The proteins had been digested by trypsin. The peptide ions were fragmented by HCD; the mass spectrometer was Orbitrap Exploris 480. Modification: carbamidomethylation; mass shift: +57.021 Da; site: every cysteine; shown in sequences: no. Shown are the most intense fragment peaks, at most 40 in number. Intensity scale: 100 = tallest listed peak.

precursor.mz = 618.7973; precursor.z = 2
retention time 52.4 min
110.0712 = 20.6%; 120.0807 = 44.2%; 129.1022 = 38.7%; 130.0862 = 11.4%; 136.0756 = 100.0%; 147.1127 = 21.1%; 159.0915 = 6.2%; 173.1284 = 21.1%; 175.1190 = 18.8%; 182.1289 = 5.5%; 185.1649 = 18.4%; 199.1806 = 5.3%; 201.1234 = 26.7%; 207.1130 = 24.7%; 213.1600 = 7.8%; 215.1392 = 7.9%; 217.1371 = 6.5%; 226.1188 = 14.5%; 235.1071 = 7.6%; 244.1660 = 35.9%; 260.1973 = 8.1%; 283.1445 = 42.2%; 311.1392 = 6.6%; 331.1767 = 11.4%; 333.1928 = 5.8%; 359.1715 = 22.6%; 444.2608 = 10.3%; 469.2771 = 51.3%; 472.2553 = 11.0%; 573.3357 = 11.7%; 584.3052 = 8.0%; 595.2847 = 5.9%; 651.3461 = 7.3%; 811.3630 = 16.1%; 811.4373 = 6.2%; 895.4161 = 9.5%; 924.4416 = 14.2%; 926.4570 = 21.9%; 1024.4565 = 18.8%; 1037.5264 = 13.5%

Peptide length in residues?
The peptide has 10 residues.

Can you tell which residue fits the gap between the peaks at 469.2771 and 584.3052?
Observed difference: 115.0281. Matching residue: aspartate (D). Residue mass: 115.0269.

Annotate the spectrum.
- imm F, 120.0807
- y1-H2O, 129.1022
- y1-NH3, 130.0862
- imm Y, 136.0756
- y1, 147.1127
- internal PQ, 226.1188
- y2, 244.1660
- a2, 283.1445
- b2, 311.1392
- y4, 469.2771
- y5, 584.3052
- y7, 811.4373
- y8, 926.4570

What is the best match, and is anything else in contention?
{"YFDNIDPQPK": "99%"}

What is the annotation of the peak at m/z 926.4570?
For m/z 926.4570, the assignment is y8: the last 8 residues (DNIDPQPK), charge 1+.